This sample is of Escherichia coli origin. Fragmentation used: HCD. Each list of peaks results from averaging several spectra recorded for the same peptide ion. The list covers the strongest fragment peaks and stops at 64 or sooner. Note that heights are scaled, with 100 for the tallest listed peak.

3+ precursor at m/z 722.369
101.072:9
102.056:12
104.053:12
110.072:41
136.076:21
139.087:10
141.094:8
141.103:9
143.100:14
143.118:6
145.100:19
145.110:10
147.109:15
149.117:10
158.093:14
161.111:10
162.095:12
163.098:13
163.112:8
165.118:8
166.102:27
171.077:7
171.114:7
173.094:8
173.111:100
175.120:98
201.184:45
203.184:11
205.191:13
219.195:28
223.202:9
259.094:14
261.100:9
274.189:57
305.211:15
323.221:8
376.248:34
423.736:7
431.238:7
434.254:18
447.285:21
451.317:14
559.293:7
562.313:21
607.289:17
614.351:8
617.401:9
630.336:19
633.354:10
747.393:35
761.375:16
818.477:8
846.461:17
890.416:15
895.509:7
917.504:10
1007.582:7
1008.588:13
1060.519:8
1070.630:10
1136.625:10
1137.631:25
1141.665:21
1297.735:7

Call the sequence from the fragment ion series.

Charge 3+ and m/z 722.369 put the neutral mass of the precursor at 2164.085 Da.

y ions read from the C-terminal end; the starting point is water plus a proton (19.018):
y1 175.120: +156.102 = R
y 431.238: +256.118 = a gap consistent with Q + Q
y 559.293: +128.055 = Q
y 630.336: +71.043 = A
y 761.375: +131.039 = M
y 890.416: +129.041 = E
y 1060.519: +170.103 = a gap that may be A + V, or G + L/I (this step gives no order)
MH+ - last y ion: 1104.57 = an open gap

Series: b; read from: N-terminus; start: a proton (1.007):
b1 376.248: +375.241 = A with the terminal +304.21
b2 447.285: +71.037 = A
b3 562.313: +115.028 = a gap consistent with D
b4 633.354: +71.041 = A
b 747.393: +114.039 = a gap consistent with N, or G + G
b 846.461: +99.068 = V
b 917.504: +71.043 = A

Across the two ladders, b 917.504 to the complement of y 1060.519: 188.08 = a gap that may be G + M, or S + T (this step gives no order)

Combined: (itraq8)-AA{115.028}A{114.039}VA{188.08}{170.103}EMAQ{256.118}R. These steps give only the mass of each gap.

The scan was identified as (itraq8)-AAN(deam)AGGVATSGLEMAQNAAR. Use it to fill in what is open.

115.028: N(deam), 115.027 by calculation
114.039: GG, 114.043 by calculation
188.08: TS, 188.080 by calculation
170.103: GL, 170.106 by calculation
256.118: NAA, 256.117 by calculation
The whole peptide comes to 2164.085 Da, against 2164.085 measured.

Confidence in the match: confident
Explained peaks: 101.072 (imm. Q); 102.056 (imm. E); 104.053 (imm. M); 158.093 (y1-NH3); 175.120 (y1); 305.211 (tag ion); 376.248 (b1); 431.238 (y4); 447.285 (b2); 559.293 (y5); 562.313 (b3); 630.336 (y6); 633.354 (b4); 747.393 (b6); 761.375 (y7); 818.477 (a7); 846.461 (b7); 890.416 (y8); 917.504 (b8); 1060.519 (y10)